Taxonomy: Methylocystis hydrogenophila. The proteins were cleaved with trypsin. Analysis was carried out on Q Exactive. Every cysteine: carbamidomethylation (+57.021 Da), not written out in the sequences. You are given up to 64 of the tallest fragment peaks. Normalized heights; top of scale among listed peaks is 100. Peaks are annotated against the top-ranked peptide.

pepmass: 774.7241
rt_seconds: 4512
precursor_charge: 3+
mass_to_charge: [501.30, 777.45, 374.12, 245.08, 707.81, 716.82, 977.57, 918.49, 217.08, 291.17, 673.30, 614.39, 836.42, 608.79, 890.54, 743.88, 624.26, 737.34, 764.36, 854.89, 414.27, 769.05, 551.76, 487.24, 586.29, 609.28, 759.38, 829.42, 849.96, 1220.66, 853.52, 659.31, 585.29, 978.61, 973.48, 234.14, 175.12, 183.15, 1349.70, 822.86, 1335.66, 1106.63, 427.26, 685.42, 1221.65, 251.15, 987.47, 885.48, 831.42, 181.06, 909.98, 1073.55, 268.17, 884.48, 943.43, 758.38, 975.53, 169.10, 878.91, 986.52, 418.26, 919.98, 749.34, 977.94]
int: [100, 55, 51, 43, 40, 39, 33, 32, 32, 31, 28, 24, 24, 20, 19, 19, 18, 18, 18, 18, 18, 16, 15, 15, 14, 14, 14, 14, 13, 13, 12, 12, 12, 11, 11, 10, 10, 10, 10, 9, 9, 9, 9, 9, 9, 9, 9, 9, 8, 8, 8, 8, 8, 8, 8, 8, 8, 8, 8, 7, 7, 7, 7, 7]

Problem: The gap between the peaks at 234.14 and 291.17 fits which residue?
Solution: The separation is 57.03, consistent with glycine (G) at residue mass 57.02.

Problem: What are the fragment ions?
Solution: y2 234.14 | y3 291.17 | y5 501.30 | y5(2+) 251.15 | y6 614.39 | y7 777.45 | y8 890.54 | y9 977.57 | y10 1106.63 | y11 1220.66 | y12 1349.70 | y13(2+) 743.88 | y15(2+) 849.96 | y16(2+) 918.49 | b2 245.08 | b3 374.12 | b5 624.26 | b6 737.34 | b7 836.42 | b8 973.48 | b8(2+) 487.24 | b9(2+) 551.76 | b10(2+) 608.79 | b11(2+) 673.30 | b12(2+) 716.82 | b14(2+) 854.89 | y16-NH3(2+) 909.98 | b12-H2O(2+) 707.81 | b13-H2O(2+) 764.36 | a2 217.08 | prec-NH3(3+) 769.05 | internal PIG 268.17

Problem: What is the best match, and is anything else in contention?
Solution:
1. DEEIHLVHENESIYLPIGSK - secure